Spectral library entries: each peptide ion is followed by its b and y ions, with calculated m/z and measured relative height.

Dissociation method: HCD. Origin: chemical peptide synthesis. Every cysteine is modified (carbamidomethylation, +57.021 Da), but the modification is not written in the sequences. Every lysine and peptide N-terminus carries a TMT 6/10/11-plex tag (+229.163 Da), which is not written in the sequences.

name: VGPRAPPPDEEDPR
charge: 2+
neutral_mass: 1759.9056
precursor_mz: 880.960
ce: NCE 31
mass: [175.1190,272.1717,639.4139,645.2839,710.4510,745.3779,1051.4691,1116.6364,1245.6790,1374.7214,1489.7484]
RelativeIntensity: [300,9999,100,500,300,200,100,1000,200,200,5600]
ann: ["y_1","y_2","b_4","y_5","b_5","b_12++","y_9","b_9","b_10","b_11","b_12"]

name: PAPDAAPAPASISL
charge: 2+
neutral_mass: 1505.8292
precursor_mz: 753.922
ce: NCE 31
mass: [132.1019,219.1339,332.2180,398.2601,419.2500,587.3399,610.3398,681.3769,752.4140,755.4298,849.4668,920.5039,1088.5938,1175.6259,1288.7098]
RelativeIntensity: [200,1300,200,900,200,1600,1100,1400,8598,500,400,9999,800,800,200]
ann: ["y_1","y_2","y_3","b_2","y_4","y_6","b_4","b_5","b_6","y_8","b_7","b_8","b_10","b_11","b_12"]

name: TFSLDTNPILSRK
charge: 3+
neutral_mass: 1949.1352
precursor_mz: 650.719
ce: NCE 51
mass: [331.2179,376.2757,471.8185,478.2863,532.3768,565.3184,579.3638,619.4089,678.4024,732.4929,793.4293,845.5770,894.4770,942.6298,1008.5200,1056.6727,1157.7203,1272.7473]
RelativeIntensity: [7699,6801,1000,4899,400,9999,300,800,2900,700,9701,300,1500,1999,1999,300,500,300]
ann: ["b_1","y_1","y_6++","b_2","y_2","b_3","y_8++","y_3","b_4","y_4","b_5","y_5","b_6","y_6","b_7","y_7","y_8","y_9"]

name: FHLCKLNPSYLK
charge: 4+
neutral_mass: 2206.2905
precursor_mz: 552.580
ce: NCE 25
mass: [245.1835,257.6524,314.1944,326.7152,376.2757,382.2282,394.2097,418.7576,419.9229,457.9372,475.7791,489.3598,490.2881,514.2975,519.2988,565.3407,572.8387,573.6533,611.3480,627.3816,629.3807,652.4232,686.4022,710.9500,739.4551,778.4446,790.9654,836.5079,847.5074,859.9763,950.5508]
RelativeIntensity: [500,200,300,300,4299,1100,400,3601,1500,9999,200,4799,1400,1600,5400,200,500,1700,900,100,1300,5000,6699,200,1400,1100,400,3501,100,900,500]
ann: ["y_2++","b_2++","b_3++","y_3++","y_1","b_5+++","b_4++","y_5++","b_6+++","b_7+++","y_6++","y_2","b_8+++","b_2","b_9+++","y_10+++","b_5++","b_10+++","b_11+++","b_3","b_6++","y_3","b_7++","y_8++","y_4","b_9++","y_9++","y_5","y_10++","b_10++","y_6"]

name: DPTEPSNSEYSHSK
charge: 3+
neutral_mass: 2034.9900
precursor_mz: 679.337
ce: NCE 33
mass: [300.6870,344.2030,345.1971,376.2757,425.7346,463.3078,533.7720,543.2976,590.7935,600.3667,634.3094,672.3402,687.3987,787.3521,830.8680,846.4073,850.4620,856.4250,970.4679,979.5046,1057.4999,1066.5366,1186.5425,1349.6058,1364.6644,1436.6379]
RelativeIntensity: [3899,1700,5400,7997,2600,8398,700,800,500,3601,700,9999,5297,600,500,1300,2099,1200,1200,400,500,500,1899,500,400,700]
ann: ["y_3++","y_4++","b_1","y_1","y_5++","y_2","y_7++","b_3","y_8++","y_3","y_9++","b_4","y_4","b_12++","b_13++","y_13++","y_5","b_6","b_7","y_6","b_8","y_7","b_9","b_10","y_10","b_11"]

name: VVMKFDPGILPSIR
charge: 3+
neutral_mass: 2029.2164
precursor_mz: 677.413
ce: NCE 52
mass: [175.1190,288.2030,329.2386,375.2350,428.3070,458.8063,472.2878,532.3406,559.3475,585.3719,589.8540,638.3804,666.8911,698.4559,755.4774,852.5302,1178.7008]
RelativeIntensity: [8900,1100,9999,500,6098,1300,3601,600,1899,800,5097,300,900,200,400,7597,300]
ann: ["y_1","y_2","b_1","y_3","b_2","b_4++","y_4","b_5++","b_3","y_5","b_6++","b_7++","b_8++","y_6","y_7","y_8","b_6"]

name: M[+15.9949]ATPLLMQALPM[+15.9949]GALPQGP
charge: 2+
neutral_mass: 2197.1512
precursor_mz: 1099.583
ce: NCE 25
mass: [301.1506,398.2034,511.2875,549.2904,759.4272,872.5113,883.4342,996.5182,1003.5518,1131.6104,1202.6475,1315.7316,1800.9623]
RelativeIntensity: [300,9999,800,500,400,600,3701,300,500,500,900,5698,1899]
ann: ["y_3","y_4","y_5","b_3","b_5","b_6","y_9","y_10","b_7","b_8","b_9","b_10","b_15"]

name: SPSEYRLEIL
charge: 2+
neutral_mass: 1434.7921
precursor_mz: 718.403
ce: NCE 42
mass: [132.1019,245.1860,317.2022,414.2550,475.2507,501.2870,531.7927,596.3140,630.3297,643.4138,652.8560,793.3929,806.4771,935.5197,1022.5517,1119.6045]
RelativeIntensity: [700,1100,9599,100,3501,2300,600,3000,9999,600,500,1800,3899,300,700,3601]
ann: ["y_1","y_2","b_1","b_2","b_6++","b_3","b_7++","b_8++","b_4","y_5","b_9++","b_5","y_6","y_7","y_8","y_9"]

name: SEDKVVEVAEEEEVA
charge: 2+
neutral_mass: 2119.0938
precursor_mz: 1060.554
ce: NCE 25
mass: [446.2448,561.2718,623.3582,672.8924,708.4109,772.9323,837.4536,901.9749,966.4962,1016.0303,1017.5981,1116.6665,1245.7091,1344.7775,1415.8146,1544.8572,1559.8365]
RelativeIntensity: [100,900,400,900,800,1200,1899,2700,9999,9599,200,300,300,300,200,100,200]
ann: ["b_2","b_3","b_7++","b_8++","b_9++","b_10++","b_11++","b_12++","b_13++","b_14++","b_5","b_6","b_7","b_8","b_9","b_10","y_12"]

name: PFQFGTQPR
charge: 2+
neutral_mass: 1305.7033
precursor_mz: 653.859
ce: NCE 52
mass: [175.1190,272.1717,327.2230,400.2303,474.2914,501.2780,558.2994,602.3500,705.3679,749.4184,806.4398,833.4265,980.4948]
RelativeIntensity: [9999,8285,1000,1142,8285,286,857,7714,857,1285,1285,286,286]
ann: ["y_1","y_2","b_1","y_3","b_2","y_4","y_5","b_3","y_6","b_4","b_5","y_7","y_8"]

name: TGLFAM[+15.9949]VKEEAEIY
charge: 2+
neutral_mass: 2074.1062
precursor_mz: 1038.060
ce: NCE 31
mass: [182.0812,295.1652,331.2179,388.2393,501.3234,648.3918,661.8990,719.4290,726.4203,790.9415,826.4601,844.4443,866.4644,890.9814,947.5234,965.5328,1110.5880,1209.6565,1356.6919,1427.7290,1574.7974,1744.9028]
RelativeIntensity: [200,100,1999,1000,2700,2300,800,1800,1400,3100,2300,100,700,9999,8100,700,1500,900,500,700,400,200]
ann: ["y_1","y_2","b_1","b_2","b_3","b_4","b_8++","b_5","b_9++","b_10++","b_11++","y_12++","b_6","b_12++","b_13++","b_7","y_7","y_8","y_9","y_10","y_11","y_13"]

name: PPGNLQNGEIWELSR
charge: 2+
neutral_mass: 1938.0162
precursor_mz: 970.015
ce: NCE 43
mass: [175.1190,262.1510,327.2230,375.2350,481.2972,504.2776,595.3401,690.3569,708.4242,803.4410,836.4828,950.5257,989.5051,1007.5472,1103.5480,1136.5897,1231.6066]
RelativeIntensity: [9999,2400,1100,5600,1999,3601,7402,2400,2900,2099,2600,800,1100,700,500,2199,400]
ann: ["y_1","y_2","b_1","y_3","b_3","y_4","b_4","y_5","b_5","y_6","b_6","b_7","y_8","b_8","y_9","b_9","y_10"]

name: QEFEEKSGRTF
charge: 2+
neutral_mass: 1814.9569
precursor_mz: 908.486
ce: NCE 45
mass: [166.0863,267.1339,358.2288,423.2350,480.2565,487.2714,567.2885,634.3398,763.3824,892.4250,924.5464,1053.5890,1182.6316,1329.7001]
RelativeIntensity: [600,600,9999,900,1800,8100,1700,3798,4799,3000,2099,1200,1000,1000]
ann: ["y_1","y_2","b_1","y_3","y_4","b_2","y_5","b_3","b_4","b_5","y_6","y_7","y_8","y_9"]

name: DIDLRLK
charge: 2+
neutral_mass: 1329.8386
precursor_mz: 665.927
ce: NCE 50
mass: [345.1971,376.2757,379.7761,458.2812,489.3598,573.3082,645.4609,686.3922,758.5450,842.4933,986.6560]
RelativeIntensity: [9999,4399,1700,1700,3798,9799,300,1200,3501,400,300]
ann: ["b_1","y_1","y_4++","b_2","y_2","b_3","y_3","b_4","y_4","b_5","y_6"]